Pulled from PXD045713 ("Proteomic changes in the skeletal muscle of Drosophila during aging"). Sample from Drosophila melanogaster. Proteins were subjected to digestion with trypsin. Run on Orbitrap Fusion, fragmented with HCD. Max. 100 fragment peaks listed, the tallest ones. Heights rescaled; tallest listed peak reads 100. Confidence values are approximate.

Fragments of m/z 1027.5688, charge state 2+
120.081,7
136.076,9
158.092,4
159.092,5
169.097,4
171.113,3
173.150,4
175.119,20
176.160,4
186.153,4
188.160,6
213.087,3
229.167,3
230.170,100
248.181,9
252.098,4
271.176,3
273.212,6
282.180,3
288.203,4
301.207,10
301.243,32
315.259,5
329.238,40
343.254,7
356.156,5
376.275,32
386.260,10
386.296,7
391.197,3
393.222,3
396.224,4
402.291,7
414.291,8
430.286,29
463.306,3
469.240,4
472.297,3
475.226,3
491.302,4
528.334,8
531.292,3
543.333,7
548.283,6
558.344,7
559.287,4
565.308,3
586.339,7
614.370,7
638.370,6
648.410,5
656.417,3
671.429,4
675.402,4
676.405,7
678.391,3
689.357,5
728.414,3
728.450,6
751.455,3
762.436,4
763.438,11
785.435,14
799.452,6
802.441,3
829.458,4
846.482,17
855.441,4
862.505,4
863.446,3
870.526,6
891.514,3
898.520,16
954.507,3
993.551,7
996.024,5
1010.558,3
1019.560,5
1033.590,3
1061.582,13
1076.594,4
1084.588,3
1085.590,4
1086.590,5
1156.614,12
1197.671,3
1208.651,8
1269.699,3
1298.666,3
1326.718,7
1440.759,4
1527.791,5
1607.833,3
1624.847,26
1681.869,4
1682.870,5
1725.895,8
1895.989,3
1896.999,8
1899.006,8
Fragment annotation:
ion	m/z
y(1)	175.12
y(2)	288.20
y(4)	565.31
y(5)	678.39
y(7)	846.48
y(8)	993.55
y(9)	1156.61
y(10)	1269.70
y(11)	1326.72
y(12)	1440.76
y(13)	1527.79
y(14)	1624.85
y(15)	1725.90
y(15)(2+)	863.45
b(1)	329.24
b(2)	430.29
b(4)	614.37
b(5)	728.41
b(6)	785.44
b(7)	898.52
b(8)	1061.58
b(9)	1208.65
y(1)-NH3	158.09
y(2)-NH3	271.18
y(4)-NH3	548.28
y(7)-NH3	829.46
y(14)-NH3	1607.83
a(1)	301.24
a(2)	402.29
a(7)	870.53
a(8)	1033.59
internal PA	169.10
internal GI	171.11
internal PAI	282.18
internal PSNG	356.16
internal INY	391.20
internal PAIN	396.22
internal PSNGI	469.24
internal PAINY	559.29
imm. F	120.08
imm. Y	136.08
cleaved tag	230.17
Best match: [TMT6plex]-VTPSNGIYFPAINYLR, secure
Modifications: a TMT 6/10/11-plex tag on the N-terminus
Theoretical neutral mass: 2053.1200 Da
Backbone bonds with an ion: 13 of 15
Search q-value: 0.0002
Taxon: Drosophila melanogaster